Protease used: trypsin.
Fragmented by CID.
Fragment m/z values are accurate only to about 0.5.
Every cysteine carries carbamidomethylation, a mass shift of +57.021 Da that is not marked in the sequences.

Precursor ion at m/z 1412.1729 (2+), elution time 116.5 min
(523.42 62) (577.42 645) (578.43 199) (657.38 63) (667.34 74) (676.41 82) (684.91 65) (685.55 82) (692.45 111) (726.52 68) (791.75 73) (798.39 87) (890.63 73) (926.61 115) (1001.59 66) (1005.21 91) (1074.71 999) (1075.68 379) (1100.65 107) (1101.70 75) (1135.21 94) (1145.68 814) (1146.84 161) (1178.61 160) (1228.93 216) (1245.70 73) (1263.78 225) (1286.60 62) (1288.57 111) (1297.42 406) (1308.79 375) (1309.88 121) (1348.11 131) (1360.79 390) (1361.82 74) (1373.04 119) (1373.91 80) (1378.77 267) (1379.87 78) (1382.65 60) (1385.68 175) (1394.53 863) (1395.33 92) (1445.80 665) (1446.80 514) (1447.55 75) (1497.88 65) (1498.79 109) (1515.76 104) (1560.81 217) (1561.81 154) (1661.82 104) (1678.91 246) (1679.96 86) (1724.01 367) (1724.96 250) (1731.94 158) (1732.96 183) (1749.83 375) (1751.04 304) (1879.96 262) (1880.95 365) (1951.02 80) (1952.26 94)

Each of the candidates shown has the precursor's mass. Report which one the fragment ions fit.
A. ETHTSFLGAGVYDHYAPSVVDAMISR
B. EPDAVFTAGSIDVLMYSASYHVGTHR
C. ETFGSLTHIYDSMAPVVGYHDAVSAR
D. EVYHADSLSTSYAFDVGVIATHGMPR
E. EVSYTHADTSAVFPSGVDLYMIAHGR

Best fit: A
b and y ions that find a matching peak: 22 for A, 1 for B, 6 for C, 1 for D and 4 for E.

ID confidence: near certain
Fragment matches:
mz,ion
577.42,y5
692.45,y6
890.63,y8
1074.71,y10
1145.68,y11
1308.79,y12
1445.80,y13
1560.81,y14
1724.01,y15
1879.96,y17
1951.02,y18
1228.93,y23²⁺
1297.42,y24²⁺
1348.11,y25²⁺
1001.59,b10
1100.65,b11
1263.78,b12
1378.77,b13
1515.76,b14
1678.91,b15
1749.83,b16
685.55,b6-H2O
798.39,b7-H2O
926.61,b9-H2O
1245.70,b12-H2O
1360.79,b13-H2O
1497.88,b14-H2O
1731.94,b16-H2O
578.43,y5+i
1075.68,y10+i
1101.70,b11+i
1146.84,y11+i
1309.88,y12+i
1361.82,b13-H2O+i
1379.87,b13+i
1446.80,y13+i
1561.81,y14+i
1679.96,b15+i
1724.96,y15+i
1880.95,y17+i